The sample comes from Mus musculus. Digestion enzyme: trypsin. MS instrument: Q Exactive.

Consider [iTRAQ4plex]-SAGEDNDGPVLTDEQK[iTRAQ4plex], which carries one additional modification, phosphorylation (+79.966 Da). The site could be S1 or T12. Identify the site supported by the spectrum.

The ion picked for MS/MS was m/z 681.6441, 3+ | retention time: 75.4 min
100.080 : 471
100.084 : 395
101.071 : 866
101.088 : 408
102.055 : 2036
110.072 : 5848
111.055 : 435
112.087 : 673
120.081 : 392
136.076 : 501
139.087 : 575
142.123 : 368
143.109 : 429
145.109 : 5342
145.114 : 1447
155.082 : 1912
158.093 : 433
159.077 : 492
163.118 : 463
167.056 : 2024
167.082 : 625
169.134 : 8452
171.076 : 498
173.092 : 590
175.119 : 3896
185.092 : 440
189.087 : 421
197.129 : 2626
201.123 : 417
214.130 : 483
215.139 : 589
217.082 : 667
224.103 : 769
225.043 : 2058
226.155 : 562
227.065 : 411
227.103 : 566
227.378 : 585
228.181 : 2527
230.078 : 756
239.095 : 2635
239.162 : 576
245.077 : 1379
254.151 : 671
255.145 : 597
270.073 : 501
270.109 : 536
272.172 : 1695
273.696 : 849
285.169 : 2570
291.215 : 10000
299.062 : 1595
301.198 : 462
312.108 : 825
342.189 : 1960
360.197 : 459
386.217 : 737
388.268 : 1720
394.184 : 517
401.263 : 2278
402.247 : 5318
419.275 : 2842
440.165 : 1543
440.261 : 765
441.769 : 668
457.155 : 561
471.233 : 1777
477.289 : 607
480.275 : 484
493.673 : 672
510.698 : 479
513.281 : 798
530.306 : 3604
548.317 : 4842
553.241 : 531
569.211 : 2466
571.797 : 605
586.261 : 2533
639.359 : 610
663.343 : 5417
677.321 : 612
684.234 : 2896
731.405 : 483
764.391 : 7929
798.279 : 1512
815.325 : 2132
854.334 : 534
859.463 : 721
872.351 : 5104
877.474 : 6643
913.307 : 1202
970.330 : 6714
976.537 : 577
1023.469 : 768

The modified site is S1, giving [iTRAQ4plex]-S[Phospho]AGEDNDGPVLTDEQK[iTRAQ4plex]. S1, not T12, is consistent with y5 at 764.391, y6 at 877.474 and b8 at 970.330.

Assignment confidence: very high
Ion assignments: [(291.215, "y1"), (419.275, "y2"), (548.317, "y3"), (663.343, "y4"), (764.391, "y5"), (877.474, "y6"), (976.537, "y7"), (312.108, "b1"), (440.165, "b3"), (569.211, "b4"), (684.234, "b5"), (798.279, "b6"), (913.307, "b7"), (970.330, "b8"), (401.263, "y2-18"), (402.247, "y2-17"), (530.306, "y3-18"), (859.463, "y6-18"), (285.169, "b2-98"), (342.189, "b3-98"), (471.233, "b4-98"), (586.261, "b5-98"), (815.325, "b7-98"), (872.351, "b8-98"), (155.082, "internal GP"), (169.134, "internal PV-28"), (189.087, "internal TD-28"), (197.129, "internal PV"), (215.139, "internal LT"), (217.082, "internal TD"), (227.065, "internal ED-18"), (230.078, "internal DN"), (245.077, "internal ED"), (254.151, "internal GPV"), (270.109, "internal DGP"), (101.071, "immonium Q"), (102.055, "immonium E"), (145.109, "intact tag")]